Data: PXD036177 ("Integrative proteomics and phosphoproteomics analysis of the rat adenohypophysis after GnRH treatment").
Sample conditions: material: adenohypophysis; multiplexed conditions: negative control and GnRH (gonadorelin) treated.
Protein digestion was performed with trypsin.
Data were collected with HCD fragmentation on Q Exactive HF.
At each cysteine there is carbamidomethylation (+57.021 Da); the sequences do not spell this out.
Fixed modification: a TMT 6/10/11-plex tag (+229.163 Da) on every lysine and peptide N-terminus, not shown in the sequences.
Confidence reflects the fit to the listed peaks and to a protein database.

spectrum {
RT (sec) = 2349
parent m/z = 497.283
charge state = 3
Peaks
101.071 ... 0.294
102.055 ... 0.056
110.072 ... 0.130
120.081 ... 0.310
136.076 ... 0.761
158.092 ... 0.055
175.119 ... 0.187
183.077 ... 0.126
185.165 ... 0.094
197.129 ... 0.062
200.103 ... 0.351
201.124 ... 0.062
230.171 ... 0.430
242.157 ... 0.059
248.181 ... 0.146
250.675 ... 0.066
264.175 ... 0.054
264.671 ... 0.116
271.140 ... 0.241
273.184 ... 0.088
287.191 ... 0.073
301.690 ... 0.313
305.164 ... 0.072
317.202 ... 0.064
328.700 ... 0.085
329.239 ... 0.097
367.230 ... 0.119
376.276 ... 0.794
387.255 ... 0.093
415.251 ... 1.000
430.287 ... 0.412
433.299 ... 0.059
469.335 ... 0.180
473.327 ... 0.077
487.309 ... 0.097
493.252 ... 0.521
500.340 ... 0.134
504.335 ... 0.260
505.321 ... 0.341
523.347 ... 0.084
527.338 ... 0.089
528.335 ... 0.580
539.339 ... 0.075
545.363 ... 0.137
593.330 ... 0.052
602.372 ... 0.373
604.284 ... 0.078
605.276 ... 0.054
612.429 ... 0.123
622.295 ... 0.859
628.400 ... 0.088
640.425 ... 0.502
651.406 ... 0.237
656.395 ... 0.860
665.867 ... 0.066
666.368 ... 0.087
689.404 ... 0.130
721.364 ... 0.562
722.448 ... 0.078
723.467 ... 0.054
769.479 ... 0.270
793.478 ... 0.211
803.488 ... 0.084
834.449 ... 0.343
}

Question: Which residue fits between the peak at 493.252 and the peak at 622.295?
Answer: The separation is 129.043, consistent with glutamate (E) at residue mass 129.043.

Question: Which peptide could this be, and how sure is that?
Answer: GQLQLVEGNFR
ID confidence: 0.99

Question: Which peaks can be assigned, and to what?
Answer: b2 415.251; b4 656.395; y5 622.295; b3 528.335; y6 721.364; y4 493.252; cleaved tag 230.171; y7 834.449; F immonium 120.081; Q immonium 101.071; b5 769.479; y1 175.119; a3 500.340; a2 387.255; a4 628.400; y5-H2O 604.284; b1 287.191; y2-NH3 305.164; E immonium 102.055; y1-NH3 158.092
Apparently also in the isolation window: SLPIYSPEK, charge 3, m/z 497.97; its peaks: y1 376.276; b2 430.287; y2 505.321; b3 527.338; y3 602.372; b4 640.425; y4 689.404; b5 803.488